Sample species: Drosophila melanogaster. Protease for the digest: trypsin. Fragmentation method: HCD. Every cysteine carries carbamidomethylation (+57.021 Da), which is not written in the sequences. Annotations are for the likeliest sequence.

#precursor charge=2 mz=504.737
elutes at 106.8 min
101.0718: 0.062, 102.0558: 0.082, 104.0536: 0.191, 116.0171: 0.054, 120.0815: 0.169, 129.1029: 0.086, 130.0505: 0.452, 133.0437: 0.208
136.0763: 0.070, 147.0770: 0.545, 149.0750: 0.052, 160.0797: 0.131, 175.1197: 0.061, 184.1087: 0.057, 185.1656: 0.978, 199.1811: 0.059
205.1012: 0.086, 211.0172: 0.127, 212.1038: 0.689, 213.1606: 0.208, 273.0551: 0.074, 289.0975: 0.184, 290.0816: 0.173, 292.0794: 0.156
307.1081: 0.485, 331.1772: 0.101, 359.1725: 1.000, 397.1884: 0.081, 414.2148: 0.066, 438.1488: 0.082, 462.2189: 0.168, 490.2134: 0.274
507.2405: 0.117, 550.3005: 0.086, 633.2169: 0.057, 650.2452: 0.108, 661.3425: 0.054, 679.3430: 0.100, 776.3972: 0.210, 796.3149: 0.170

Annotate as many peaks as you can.
101.0718 -> immonium Q, 104.0536 -> immonium M, 120.0815 -> immonium F, 130.0505 -> y1-NH3, 133.0437 -> immonium C(cam), 147.0770 -> y1, 184.1087 -> int. PN-CO, 185.1656 -> a2, 212.1038 -> int. PN, 213.1606 -> b2, 289.0975 -> y2-H2O, 290.0816 -> y2-NH3, 292.0794 -> int. MC, 307.1081 -> y2, 359.1725 -> int. PNF, 438.1488 -> y3, 490.2134 -> int. PNFM, 650.2452 -> int. PNFMC, 796.3149 -> y6

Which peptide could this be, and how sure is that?
VIPNFMCQ
Estimated confidence: 98%

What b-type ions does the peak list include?
b2.

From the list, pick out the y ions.
y1, y2, y3 and y6.

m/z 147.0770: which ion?
At m/z 147.0770 the ion is y1, which denotes the last residue (Q), charge 1+.

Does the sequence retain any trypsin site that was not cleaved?
There are none.